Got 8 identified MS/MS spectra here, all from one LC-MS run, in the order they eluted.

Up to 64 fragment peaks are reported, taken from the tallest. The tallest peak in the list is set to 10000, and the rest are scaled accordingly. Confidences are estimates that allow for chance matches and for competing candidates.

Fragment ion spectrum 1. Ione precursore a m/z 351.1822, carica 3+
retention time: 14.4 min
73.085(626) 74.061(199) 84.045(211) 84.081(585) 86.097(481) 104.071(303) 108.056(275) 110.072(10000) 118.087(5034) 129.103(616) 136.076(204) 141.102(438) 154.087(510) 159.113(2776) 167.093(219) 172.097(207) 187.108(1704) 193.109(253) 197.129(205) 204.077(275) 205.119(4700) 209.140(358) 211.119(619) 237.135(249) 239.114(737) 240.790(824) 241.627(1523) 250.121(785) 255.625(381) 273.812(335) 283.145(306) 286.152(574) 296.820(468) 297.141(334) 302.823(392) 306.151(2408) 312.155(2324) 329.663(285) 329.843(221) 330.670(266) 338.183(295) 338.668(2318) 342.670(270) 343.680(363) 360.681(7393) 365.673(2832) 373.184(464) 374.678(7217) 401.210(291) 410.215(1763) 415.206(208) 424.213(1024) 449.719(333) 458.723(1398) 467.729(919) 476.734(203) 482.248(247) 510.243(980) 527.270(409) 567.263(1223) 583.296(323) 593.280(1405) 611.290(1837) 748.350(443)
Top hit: RESHTHVSV
How sure: confident
Competing matches: none found
Chemical formula: C43H70N16O15
Calculated mass: 1050.5207 Da
Cleavages seen: 7 of 8
Labelled peaks: 110.07 is imm(H) | 374.68 is b6++ | 118.09 is y1+ | 205.12 is y2+ | 365.67 is b6-H2O++ | 306.15 is b5++ | 611.29 is b5+ | 187.11 is y2-H2O+ | 593.28 is b5-H2O+ | 458.72 is b8-H2O++ | 424.21 is b7++ | 510.24 is b4+ | 467.73 is b8++ | 239.11 is internal-HT | 211.12 is internal-HT-CO | 286.15 is b2+ | 373.18 is b3+ | 748.35 is b6+ | 255.63 is b4++ | 209.14 is internal-HV-CO | 297.14 is b5-H2O++ | 583.30 is a5+ | 338.18 is internal-THV | 237.14 is internal-HV | 482.25 is a4+ | 84.05 is imm(E-H2O) | 415.21 is b7-H2O++ | 74.06 is imm(T)

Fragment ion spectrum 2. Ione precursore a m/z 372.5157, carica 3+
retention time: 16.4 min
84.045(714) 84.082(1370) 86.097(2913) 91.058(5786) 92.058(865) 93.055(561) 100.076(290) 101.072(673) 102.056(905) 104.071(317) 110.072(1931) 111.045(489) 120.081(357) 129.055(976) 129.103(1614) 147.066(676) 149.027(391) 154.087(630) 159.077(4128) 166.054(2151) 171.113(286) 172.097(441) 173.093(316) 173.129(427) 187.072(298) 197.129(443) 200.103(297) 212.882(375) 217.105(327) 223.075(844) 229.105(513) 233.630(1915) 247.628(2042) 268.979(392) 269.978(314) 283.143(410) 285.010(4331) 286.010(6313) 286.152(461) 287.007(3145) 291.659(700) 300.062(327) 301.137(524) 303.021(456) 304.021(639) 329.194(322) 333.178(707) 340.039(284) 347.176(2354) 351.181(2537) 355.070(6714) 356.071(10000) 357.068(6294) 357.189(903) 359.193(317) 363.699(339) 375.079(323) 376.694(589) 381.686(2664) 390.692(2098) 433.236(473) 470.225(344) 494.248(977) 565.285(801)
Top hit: REAHAQSIGM[Oxidation]
How sure: confident
Competing matches: none found
Chemical formula: C44H74N16O16S
Calculated mass: 1114.5189 Da
Cleavages seen: 8 of 9
Labelled peaks: 159.08 is y2-CH4SO+ | 86.10 is imm(L/I) | 381.69 is b7-H2O++ | 351.18 is precursor-CH4SO+++ | 347.18 is b6++ | 166.05 is y1+ | 390.69 is b7++ | 247.63 is b4++ | 110.07 is imm(H) | 494.25 is b4+ | 102.06 is imm(E) | 357.19 is b3+ | 223.08 is y2+ | 565.29 is b5+ | 84.05 is imm(E-H2O) | 101.07 is imm(Q) | 286.15 is b2+ | 283.14 is b5++ | 329.19 is a3+ | 359.19 is y4-CH4SO+

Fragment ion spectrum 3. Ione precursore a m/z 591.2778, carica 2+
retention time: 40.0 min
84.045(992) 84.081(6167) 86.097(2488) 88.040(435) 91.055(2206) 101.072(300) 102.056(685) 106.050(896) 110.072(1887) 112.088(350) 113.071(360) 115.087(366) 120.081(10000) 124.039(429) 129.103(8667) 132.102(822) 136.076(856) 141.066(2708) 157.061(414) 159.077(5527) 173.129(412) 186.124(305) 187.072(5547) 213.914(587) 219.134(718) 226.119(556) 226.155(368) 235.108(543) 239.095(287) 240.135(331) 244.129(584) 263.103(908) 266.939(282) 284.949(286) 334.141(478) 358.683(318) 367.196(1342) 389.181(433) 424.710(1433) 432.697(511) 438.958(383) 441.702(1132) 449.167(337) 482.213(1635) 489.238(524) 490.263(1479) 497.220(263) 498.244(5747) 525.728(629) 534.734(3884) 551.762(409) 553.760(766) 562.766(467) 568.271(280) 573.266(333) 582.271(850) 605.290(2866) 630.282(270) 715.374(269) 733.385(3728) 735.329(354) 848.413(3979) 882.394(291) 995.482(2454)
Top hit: GEFDKDRDSI
How sure: confident
Competing matches: none found
Chemical formula: C49H76N14O20
Calculated mass: 1180.5360 Da
Cleavages seen: 8 of 9
Labelled peaks: 120.08 is imm(F) | 84.08 is imm(K-NH3) | 498.24 is y8++ | 187.07 is b2+ | 159.08 is a2+ | 848.41 is y7+ | 733.39 is y6+ | 605.29 is y5+ | 86.10 is imm(L/I) | 995.48 is y8+ | 482.21 is b8++ | 490.26 is y4+ | 424.71 is y7++ | 367.20 is y6++ | 84.05 is imm(E-H2O) | 263.10 is internal-FD | 582.27 is precursor-H2O++ | 132.10 is y1+ | 553.76 is y9-H2O++ | 219.13 is y2+ | 102.06 is imm(E) | 525.73 is b9++ | 244.13 is internal-DK | 235.11 is internal-FD-CO | 489.24 is y8-H2O++ | 334.14 is b3+ | 562.77 is y9++ | 88.04 is imm(D) | 112.09 is imm(R-NH3) | 449.17 is b4+ | 358.68 is y6-NH3++ | 715.37 is y6-H2O+

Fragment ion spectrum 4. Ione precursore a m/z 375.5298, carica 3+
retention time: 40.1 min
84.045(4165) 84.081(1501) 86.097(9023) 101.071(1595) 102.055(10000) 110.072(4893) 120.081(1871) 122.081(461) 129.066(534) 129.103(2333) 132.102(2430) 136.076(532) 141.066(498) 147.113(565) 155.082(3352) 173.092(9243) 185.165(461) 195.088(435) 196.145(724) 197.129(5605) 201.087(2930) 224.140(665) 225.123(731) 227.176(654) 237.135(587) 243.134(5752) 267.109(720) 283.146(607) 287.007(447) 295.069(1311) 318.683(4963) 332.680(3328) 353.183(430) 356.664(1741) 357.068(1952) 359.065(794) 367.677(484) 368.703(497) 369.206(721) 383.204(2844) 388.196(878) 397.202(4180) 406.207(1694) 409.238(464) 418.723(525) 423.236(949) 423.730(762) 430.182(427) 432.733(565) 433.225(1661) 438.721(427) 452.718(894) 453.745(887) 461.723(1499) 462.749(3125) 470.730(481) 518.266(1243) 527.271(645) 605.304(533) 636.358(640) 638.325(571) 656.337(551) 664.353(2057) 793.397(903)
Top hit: AEAERLGHEL
How sure: probable
Competing matches: none found
Chemical formula: C47H77N15O17
Calculated mass: 1123.5622 Da
Cleavages seen: 3 of 9
Labelled peaks: 102.06 is imm(E) | 173.09 is a2+ | 86.10 is imm(L/I) | 243.13 is y2-H2O+ | 110.07 is imm(H) | 84.05 is imm(E-H2O) | 462.75 is y8++ | 201.09 is b2+ | 132.10 is y1+ | 518.27 is y9-H2O++ | 453.75 is y8-H2O++ | 527.27 is y9++ | 418.72 is y7-NH3++

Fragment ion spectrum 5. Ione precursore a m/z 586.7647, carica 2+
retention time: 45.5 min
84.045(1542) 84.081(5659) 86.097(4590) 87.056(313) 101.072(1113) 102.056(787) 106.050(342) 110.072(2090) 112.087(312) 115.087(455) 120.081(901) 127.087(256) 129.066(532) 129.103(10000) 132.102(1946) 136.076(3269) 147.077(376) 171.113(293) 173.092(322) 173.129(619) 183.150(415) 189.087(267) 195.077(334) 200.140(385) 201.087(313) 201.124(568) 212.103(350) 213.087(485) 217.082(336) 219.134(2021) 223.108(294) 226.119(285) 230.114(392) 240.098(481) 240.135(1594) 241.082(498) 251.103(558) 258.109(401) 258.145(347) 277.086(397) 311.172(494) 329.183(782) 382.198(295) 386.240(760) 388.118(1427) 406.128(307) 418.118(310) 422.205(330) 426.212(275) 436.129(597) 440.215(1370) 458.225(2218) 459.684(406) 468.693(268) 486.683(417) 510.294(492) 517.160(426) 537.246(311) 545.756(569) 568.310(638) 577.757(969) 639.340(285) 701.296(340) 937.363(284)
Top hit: QEM[Oxidation]EEKYSL
How sure: confident
Competing matches: none found
Chemical formula: C49H77N11O20S
Calculated mass: 1171.5067 Da
Cleavages seen: 6 of 8
Labelled peaks: 84.08 is imm(K-NH3) | 86.10 is imm(L/I) | 136.08 is imm(Y) | 219.13 is y2+ | 132.10 is y1+ | 84.05 is imm(E-H2O) | 388.12 is b3-NH3+ | 101.07 is a1+ | 577.76 is precursor-H2O++ | 102.06 is imm(E) | 201.12 is y2-H2O+ | 241.08 is b2-NH3+ | 510.29 is y4+ | 240.10 is b2-H2O+ | 517.16 is b4-NH3+ | 258.11 is b2+ | 230.11 is a2+ | 406.13 is internal-EM[Oxidation]E | 382.20 is y3+ | 639.34 is y5+ | 937.36 is b7-NH3+ | 468.69 is b7-H2O++

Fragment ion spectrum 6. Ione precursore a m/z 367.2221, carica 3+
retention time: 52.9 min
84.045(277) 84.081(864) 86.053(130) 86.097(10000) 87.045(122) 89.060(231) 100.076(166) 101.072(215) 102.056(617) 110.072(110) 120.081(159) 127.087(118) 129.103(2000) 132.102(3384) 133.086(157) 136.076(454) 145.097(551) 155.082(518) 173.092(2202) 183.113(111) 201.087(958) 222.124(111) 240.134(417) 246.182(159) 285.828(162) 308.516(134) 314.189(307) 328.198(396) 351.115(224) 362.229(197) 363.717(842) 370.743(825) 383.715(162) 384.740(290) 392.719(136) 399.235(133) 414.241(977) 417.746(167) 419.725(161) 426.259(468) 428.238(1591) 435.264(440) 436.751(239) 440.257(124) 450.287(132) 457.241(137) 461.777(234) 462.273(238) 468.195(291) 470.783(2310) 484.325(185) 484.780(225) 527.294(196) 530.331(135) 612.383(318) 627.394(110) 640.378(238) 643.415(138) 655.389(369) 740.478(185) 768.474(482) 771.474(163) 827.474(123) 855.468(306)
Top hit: AEKQLREIL
How sure: confident
Competing matches: none found
Chemical formula: C48H86N14O15
Calculated mass: 1098.6397 Da
Cleavages seen: 7 of 8
Labelled peaks: 86.10 is imm(L/I) | 132.10 is y1+ | 173.09 is a2+ | 428.24 is b7++ | 201.09 is b2+ | 84.08 is imm(K-NH3) | 363.72 is b6++ | 102.06 is imm(E) | 855.47 is b7+ | 84.05 is imm(E-H2O) | 484.78 is b8++ | 101.07 is imm(Q) | 527.29 is internal-QLRE | 771.47 is y6+ | 419.73 is b7-NH3++ | 643.42 is y5+ | 457.24 is b4+ | 530.33 is y4+ | 399.24 is internal-LRE | 450.29 is y7++ | 827.47 is a7+

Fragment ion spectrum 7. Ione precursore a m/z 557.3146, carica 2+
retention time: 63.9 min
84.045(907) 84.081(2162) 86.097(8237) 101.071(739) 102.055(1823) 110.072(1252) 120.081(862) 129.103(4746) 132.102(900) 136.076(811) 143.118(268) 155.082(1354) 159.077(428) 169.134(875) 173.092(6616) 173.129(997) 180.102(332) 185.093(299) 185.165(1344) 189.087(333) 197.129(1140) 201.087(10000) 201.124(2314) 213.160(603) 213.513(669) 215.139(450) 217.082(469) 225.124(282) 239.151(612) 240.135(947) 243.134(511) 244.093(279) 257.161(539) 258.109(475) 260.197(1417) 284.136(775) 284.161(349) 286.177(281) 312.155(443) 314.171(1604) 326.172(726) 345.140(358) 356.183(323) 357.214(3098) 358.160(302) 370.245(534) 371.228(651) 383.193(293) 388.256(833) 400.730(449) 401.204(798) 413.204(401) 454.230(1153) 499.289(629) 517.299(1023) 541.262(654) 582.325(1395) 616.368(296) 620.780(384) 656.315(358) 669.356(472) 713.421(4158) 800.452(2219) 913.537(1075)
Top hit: AELSPVEQKL
How sure: confident
Competing matches: none found
Chemical formula: C49H84N12O17
Calculated mass: 1112.6077 Da
Cleavages seen: 8 of 9
Labelled peaks: 201.09 is b2+ | 86.10 is imm(L/I) | 173.09 is a2+ | 713.42 is y6+ | 357.21 is y6++ | 201.12 is internal-LS | 800.45 is y7+ | 84.08 is imm(K-NH3) | 102.06 is imm(E) | 314.17 is b3+ | 260.20 is y2+ | 582.33 is internal-PVEQK | 454.23 is internal-PVEQ | 197.13 is internal-PV | 913.54 is y8+ | 517.30 is y4+ | 173.13 is internal-LS-CO | 84.05 is imm(E-H2O) | 132.10 is y1+ | 169.13 is internal-PV-CO | 388.26 is y3+ | 401.20 is b4+ | 101.07 is imm(Q) | 326.17 is internal-PVE | 371.23 is y3-NH3+ | 499.29 is y4-H2O+ | 257.16 is internal-QK | 370.25 is y3-H2O+ | 243.13 is internal-EL | 258.11 is internal-EQ | 215.14 is internal-EL-CO | 400.73 is y7++ | 413.20 is internal-SPVE | 284.16 is internal-SPV | 185.09 is internal-SP | 616.37 is y5+ | 383.19 is b4-H2O+ | 225.12 is internal-EL-H2O | 286.18 is a3+

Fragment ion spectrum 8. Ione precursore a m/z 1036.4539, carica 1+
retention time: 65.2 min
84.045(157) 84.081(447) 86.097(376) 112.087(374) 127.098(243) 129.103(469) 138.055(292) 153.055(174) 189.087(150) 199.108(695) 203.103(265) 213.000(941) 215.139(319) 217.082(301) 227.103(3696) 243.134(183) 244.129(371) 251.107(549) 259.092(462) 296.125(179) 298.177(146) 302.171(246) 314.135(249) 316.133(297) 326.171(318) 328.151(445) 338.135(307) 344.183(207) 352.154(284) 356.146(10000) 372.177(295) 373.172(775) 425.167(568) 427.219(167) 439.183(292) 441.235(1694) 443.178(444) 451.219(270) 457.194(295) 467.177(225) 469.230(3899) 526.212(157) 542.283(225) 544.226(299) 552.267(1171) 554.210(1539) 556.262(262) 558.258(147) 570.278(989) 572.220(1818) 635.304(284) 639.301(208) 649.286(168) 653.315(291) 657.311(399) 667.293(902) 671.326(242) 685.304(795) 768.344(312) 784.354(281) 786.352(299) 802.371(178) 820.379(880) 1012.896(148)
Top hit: SEPEEITTM
How sure: confident
Competing matches: none found
Chemical formula: C42H69N9O19S
Calculated mass: 1035.4430 Da
Cleavages seen: 6 of 8
Labelled peaks: 356.15 is internal-EPE | 469.23 is internal-PEEI | 572.22 is b5+ | 554.21 is b5-H2O+ | 570.28 is internal-PEEIT | 667.29 is b6-H2O+ | 820.38 is y7+ | 685.30 is b6+ | 425.17 is b4-H2O+ | 251.11 is y2+ | 443.18 is b4+ | 657.31 is a6+ | 86.10 is imm(L/I) | 326.17 is internal-EIT-H2O | 768.34 is b7-H2O+ | 338.14 is internal-EPE-H2O | 217.08 is b2+ | 786.35 is b7+ | 544.23 is a5+ | 372.18 is internal-EEI | 352.15 is y3+ | 314.14 is b3+ | 671.33 is internal-PEEITT | 344.18 is internal-EIT | 802.37 is y7-H2O+ | 84.05 is imm(E-H2O) | 189.09 is a2+

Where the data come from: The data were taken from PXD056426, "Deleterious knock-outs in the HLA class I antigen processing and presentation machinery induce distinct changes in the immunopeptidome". The sample comes from Homo sapiens. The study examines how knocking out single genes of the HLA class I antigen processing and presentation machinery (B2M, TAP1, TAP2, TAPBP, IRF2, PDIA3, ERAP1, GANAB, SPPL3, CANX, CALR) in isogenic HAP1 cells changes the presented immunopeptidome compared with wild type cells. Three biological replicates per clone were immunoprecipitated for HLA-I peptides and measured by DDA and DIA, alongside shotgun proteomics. HLA-I complexes immunoprecipitated with cross-linked W6/32 antibody from 10^8 cells, C18 desalting, iRT spike-in; Easy-nLC 1200 with 450 mm C18 column, 120 min gradient, Q Exactive HF-X, DDA Top20 and DIA. Conditions of this sample: strain: HAP1; material: cultured cells; extract: HLA class I immunopeptides (W6/32 immunoprecipitation). Digestion: none; peptides measured without protease treatment. The peptide ions were fragmented by HCD.